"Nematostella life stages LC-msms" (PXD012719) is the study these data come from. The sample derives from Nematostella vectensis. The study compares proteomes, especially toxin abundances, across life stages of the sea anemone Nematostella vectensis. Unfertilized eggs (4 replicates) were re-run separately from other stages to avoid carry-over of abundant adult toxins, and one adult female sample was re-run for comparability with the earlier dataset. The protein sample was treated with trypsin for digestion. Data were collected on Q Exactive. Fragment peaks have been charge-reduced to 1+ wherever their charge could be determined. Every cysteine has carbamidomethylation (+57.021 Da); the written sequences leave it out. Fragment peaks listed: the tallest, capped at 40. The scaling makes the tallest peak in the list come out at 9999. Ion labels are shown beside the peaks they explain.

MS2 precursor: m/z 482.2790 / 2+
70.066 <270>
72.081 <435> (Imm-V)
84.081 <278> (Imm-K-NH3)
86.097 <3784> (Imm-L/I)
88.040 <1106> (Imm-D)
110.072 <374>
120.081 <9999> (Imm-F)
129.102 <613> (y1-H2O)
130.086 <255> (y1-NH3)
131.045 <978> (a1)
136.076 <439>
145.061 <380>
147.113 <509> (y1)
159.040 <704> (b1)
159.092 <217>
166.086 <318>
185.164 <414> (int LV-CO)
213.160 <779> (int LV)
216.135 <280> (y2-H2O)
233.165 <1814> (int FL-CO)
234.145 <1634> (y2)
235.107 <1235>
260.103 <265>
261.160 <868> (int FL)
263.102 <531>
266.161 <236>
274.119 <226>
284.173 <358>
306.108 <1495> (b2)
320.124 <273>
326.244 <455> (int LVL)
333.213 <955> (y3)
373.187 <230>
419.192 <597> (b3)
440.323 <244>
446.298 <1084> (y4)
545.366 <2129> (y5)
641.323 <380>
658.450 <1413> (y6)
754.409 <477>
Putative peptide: (carb)-DFLVLVSK (prob. 85%)
Monoisotopic mass: 962.5437 Da; Cleavages seen: 7 of 7; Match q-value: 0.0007; Observed mass: 962.543 Da; Order not fixed by the main ion series: none